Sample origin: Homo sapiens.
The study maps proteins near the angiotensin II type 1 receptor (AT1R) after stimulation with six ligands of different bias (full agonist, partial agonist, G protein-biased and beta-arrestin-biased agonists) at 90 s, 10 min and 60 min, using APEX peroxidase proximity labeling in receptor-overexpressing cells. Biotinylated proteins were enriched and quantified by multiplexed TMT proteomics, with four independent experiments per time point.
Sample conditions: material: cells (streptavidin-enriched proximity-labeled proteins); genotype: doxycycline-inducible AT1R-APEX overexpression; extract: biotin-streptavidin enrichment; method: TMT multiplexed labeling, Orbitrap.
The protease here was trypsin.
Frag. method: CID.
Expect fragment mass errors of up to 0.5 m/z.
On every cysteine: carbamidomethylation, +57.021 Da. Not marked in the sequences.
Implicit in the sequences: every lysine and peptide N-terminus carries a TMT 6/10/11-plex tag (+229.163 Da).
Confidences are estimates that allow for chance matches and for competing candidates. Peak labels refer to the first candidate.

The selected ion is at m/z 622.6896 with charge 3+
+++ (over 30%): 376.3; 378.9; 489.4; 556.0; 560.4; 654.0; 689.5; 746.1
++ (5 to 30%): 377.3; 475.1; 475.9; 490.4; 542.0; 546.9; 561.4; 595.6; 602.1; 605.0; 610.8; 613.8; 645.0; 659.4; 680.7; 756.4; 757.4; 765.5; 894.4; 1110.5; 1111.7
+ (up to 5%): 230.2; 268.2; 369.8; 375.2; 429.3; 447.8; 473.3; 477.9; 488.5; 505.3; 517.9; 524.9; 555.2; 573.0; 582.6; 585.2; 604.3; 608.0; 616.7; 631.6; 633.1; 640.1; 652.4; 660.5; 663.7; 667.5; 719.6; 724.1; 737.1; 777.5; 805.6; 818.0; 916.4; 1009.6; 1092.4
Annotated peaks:
y1 +K 376.3
y2 +L 489.4
y3 +A 560.4
y4 +V 659.4
y5 +P 756.4
y5²⁺ 378.9
y6²⁺ +T 429.3
y9²⁺ +LED 608.0
b3 +VYC 652.4
b4 +L 765.5
b5 +E 894.4
b6 +D 1009.6
b6²⁺ 505.3
b7 +T 1110.5
b7²⁺ 556.0
b8²⁺ +P 604.3
b9²⁺ +V 654.0
b10²⁺ +A 689.5
b11²⁺ +L 746.1
b8-H2O²⁺ 595.6
b9-H2O²⁺ 645.0
y1 isotope 377.3
y2 isotope 490.4
y3 isotope 561.4
y4 isotope 660.5
y5 isotope 757.4
Assignment: VYCLEDTPVALK 0.99
Mods: only the fixed ones; Chemical formula: C79[13C]8H142N16[15N]2O24S; Theoretical neutral mass: 1865.0374 Da; Precursor mass error: +5.1 ppm; Explained intensity: 78%; Protein's organism: Homo sapiens; Precursor neutral mass: 1865.047 Da; Order not fixed by the main ion series: V1-C3